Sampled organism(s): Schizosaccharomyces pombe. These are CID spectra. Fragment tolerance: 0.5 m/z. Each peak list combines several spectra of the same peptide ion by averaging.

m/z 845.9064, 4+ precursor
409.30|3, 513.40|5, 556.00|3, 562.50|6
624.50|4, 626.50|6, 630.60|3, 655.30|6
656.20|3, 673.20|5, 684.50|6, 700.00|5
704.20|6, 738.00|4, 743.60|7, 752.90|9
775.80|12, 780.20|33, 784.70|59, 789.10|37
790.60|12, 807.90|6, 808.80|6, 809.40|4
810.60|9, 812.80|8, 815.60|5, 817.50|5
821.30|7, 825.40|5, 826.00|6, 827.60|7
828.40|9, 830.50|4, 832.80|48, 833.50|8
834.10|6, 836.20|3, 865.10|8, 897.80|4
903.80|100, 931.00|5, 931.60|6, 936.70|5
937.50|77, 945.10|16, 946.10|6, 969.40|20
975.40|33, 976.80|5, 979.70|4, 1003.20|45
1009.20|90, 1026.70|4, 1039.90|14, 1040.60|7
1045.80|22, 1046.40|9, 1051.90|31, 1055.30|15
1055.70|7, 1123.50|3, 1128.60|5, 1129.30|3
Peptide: DLQTNTPIELM[Oxidation]GYC[Carbamidomethyl]DQSFKPQTLQFPHR
Confidence: 99%
Chemical formula: C148H226N40O47S2 | Theoretical neutral mass: 3379.5965 Da | Protein: Thiol-specific monooxygenase (fmo1, Q9HFE4) | Position in protein: 87-114 | Protein's organism: Schizosaccharomyces pombe | Order not fixed by the main ion series: D1-L2, P7-I8, G12-Y13, D15-K19, P20-L23, Q24-F25, P26-R28
Labelled peaks: 409.30 = y3, 655.30 = b6-H2O, 673.20 = b6, 684.50 = y5, 752.90 = y18+++, 790.60 = y19+++, 833.50 = y20+++, 865.10 = y14++, 903.80 = y22+++, 937.50 = y23+++, 945.10 = y15++, 975.40 = y24+++, 1009.20 = y25+++, 1051.90 = y26+++, 1055.30 = y17++, 1123.50 = y9, 1128.60 = y18++